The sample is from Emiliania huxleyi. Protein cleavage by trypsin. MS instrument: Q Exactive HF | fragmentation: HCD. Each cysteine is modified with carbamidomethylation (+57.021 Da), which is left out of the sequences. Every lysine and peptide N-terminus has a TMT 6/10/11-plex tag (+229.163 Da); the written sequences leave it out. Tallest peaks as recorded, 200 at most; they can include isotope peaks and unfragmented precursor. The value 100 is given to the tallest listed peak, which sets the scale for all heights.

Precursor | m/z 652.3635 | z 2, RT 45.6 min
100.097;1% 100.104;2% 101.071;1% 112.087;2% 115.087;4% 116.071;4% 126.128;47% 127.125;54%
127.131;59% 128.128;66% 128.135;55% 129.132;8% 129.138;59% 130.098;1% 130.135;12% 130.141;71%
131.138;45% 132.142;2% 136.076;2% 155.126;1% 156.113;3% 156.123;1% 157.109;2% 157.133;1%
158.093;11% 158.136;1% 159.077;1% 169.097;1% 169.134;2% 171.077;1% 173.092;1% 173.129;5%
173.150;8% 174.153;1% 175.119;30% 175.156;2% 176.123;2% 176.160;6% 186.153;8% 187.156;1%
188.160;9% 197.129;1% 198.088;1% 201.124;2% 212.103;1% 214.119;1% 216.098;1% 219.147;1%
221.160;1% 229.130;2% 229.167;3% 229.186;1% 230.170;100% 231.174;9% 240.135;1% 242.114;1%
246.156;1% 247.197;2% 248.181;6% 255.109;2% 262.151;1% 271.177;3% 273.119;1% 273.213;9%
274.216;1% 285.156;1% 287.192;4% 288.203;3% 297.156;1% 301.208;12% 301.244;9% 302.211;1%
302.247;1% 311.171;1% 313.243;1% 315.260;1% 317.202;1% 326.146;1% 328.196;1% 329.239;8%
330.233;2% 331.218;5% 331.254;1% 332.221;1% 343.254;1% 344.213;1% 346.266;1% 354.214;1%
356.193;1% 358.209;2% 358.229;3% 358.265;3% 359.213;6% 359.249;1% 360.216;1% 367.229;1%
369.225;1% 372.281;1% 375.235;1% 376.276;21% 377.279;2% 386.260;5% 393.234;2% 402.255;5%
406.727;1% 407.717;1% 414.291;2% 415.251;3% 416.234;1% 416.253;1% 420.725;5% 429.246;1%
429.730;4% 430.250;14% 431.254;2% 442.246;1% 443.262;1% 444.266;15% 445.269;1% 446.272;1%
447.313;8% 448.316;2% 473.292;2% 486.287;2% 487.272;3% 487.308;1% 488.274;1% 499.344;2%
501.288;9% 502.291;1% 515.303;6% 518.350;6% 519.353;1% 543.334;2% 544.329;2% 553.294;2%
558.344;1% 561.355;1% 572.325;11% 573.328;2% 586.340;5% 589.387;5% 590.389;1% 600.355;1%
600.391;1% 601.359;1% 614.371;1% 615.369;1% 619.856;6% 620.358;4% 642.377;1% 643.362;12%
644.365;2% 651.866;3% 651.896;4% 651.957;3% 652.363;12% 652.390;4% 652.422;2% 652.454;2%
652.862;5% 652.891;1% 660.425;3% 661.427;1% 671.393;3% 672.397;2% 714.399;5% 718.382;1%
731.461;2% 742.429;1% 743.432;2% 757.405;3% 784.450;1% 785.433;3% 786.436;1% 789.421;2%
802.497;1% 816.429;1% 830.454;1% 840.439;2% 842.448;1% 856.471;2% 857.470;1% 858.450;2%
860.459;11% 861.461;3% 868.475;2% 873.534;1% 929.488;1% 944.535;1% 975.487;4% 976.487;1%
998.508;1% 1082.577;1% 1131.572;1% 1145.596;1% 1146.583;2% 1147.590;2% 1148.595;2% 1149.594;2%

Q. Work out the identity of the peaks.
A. y1 +R = 175.12, y2 +L = 288.20, y3 +S = 375.24, y4 +A = 446.27, y7 +GNT = 718.38, y8 +A = 789.42, y9 +A = 860.46, y10 +D = 975.49, b1 +V = 329.24, b2 +D = 444.27, b3 +A = 515.30, b4 +A = 586.34, b5 +G = 643.36, b6 +N = 757.41, b7 +T = 858.45, b8 +A = 929.49, y1-H2O = 157.11, y1-NH3 = 158.09, y2-NH3 = 271.18, y3-NH3 = 358.21, y4-NH3 = 429.25, y9-H2O = 842.45, b7-H2O = 840.44, b9-H2O = 998.51, a1 = 301.24, a3 = 487.31, a4 = 558.34, a5 = 615.37, a7 = 830.45, parent^2+ = 652.36, internal GNT-H2O = 255.11, internal GNT = 273.12, immonium R-NH3 = 112.09, intact tag = 230.17, tag reporter = 126.13, tag reporter = 127.13, tag reporter = 127.13, tag reporter = 128.13, tag reporter = 128.14, tag reporter = 129.13, tag reporter = 129.14, tag reporter = 130.14, tag reporter = 130.14, tag reporter = 131.14, tag reporter 13C = 132.14, y1 13C = 176.12, intact tag 13C = 231.17, a1 13C = 302.25, b2 13C = 445.27, b5 13C = 644.37, y9 13C = 861.46, y10 13C = 976.49

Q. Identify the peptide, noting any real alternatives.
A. VDAAGNTASLR
Confidence: 0.99
Alternative assignments: none

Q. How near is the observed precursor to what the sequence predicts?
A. theoretical_mz=652.3620; error=+2.3 ppm.

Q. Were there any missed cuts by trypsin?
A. No missed sites.